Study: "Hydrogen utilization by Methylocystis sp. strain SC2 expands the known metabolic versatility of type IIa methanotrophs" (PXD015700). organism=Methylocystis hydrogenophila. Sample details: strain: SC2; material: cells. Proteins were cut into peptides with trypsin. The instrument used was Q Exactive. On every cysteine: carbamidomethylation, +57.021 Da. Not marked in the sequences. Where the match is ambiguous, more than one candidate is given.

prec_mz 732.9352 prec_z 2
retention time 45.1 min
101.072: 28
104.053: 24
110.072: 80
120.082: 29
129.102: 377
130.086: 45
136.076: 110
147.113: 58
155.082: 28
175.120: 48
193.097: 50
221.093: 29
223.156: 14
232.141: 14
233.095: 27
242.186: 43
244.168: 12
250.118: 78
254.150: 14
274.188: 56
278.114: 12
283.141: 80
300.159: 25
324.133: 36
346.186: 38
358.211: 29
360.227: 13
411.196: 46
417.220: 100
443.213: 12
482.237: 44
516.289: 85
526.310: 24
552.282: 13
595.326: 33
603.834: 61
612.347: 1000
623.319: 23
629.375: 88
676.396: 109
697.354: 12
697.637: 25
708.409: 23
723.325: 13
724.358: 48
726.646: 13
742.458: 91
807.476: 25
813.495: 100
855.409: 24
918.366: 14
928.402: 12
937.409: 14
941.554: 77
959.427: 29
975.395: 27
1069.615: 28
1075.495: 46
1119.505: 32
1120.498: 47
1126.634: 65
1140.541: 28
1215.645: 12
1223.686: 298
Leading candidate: LKPGQQALLVAGGGR
Posterior probability: 99%
Lower-ranked matches: nothing close
Mods: none
Matched intensity: 60%
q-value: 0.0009
Protein match: FMN-binding protein (nosR, A0A9W6GYX7)
Protein positions: 237-251
Measured neutral mass: 1463.856 Da
Marked peaks: Imm-Q = 101.072; int. PG = 155.082; y1 = 175.120; y2 = 232.141; b2 = 242.186; int. PGQ = 283.141; y4 = 346.186; int. PGQQ = 411.196; y5 = 417.220; int. PGQQA = 482.237; y6 = 516.289; y13-NH3^2 = 603.834; y13^2 = 612.347; y7 = 629.375; y14^2 = 676.396; y8 = 742.458; y9 = 813.495; y10 = 941.554; y11 = 1069.615; y12 = 1126.634; y13 = 1223.686